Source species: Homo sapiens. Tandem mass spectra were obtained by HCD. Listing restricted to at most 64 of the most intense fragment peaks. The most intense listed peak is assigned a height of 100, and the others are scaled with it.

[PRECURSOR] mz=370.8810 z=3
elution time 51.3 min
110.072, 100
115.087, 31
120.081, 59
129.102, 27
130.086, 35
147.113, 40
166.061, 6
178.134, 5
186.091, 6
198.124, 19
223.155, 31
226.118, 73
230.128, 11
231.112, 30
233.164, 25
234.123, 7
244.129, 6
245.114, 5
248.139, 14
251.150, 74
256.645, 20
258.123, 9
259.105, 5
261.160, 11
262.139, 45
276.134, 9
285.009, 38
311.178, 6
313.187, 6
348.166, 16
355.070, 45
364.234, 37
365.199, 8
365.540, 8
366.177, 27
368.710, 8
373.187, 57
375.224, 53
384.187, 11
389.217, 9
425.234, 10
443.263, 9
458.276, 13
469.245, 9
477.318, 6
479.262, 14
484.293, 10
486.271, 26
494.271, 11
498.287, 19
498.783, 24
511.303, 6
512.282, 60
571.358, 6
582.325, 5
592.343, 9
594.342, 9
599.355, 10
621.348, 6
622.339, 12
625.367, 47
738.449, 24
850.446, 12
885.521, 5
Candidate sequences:
1. PQFLLHLDK, probability 0.99
Mods: none
Chemical formula: C53H83N13O13
Matched intensity: 78%
Bond coverage: 7 of 8
Protein's organism: Homo sapiens
Labelled peaks: {"110.072": "Imm-H", "120.081": "Imm-F", "129.102": "y1-H2O", "130.086": "y1-NH3", "147.113": "y1", "198.124": "a2", "223.155": "int. LH-CO", "226.118": "b2", "233.164": "int. FL-CO", "244.129": "y2-H2O", "245.114": "y2-NH3", "248.139": "int. QF-CO", "251.150": "int. LH", "256.645": "y4++", "261.160": "int. FL", "262.139": "y2", "276.134": "int. QF", "313.187": "y5++", "364.234": "int. LLH", "366.177": "int. HLD", "368.710": "b6++", "373.187": "b3", "375.224": "y3", "389.217": "int. QFL", "443.263": "y7++", "458.276": "a4", "469.245": "b4-NH3", "477.318": "int. LLHL", "479.262": "int. LHLD", "486.271": "b4", "494.271": "y4-H2O", "498.287": "y8-H2O++", "498.783": "y8-NH3++", "511.303": "int. FLLH", "512.282": "y4", "571.358": "a5", "582.325": "b5-NH3", "599.355": "b5", "625.367": "y5", "738.449": "y6", "885.521": "y7"}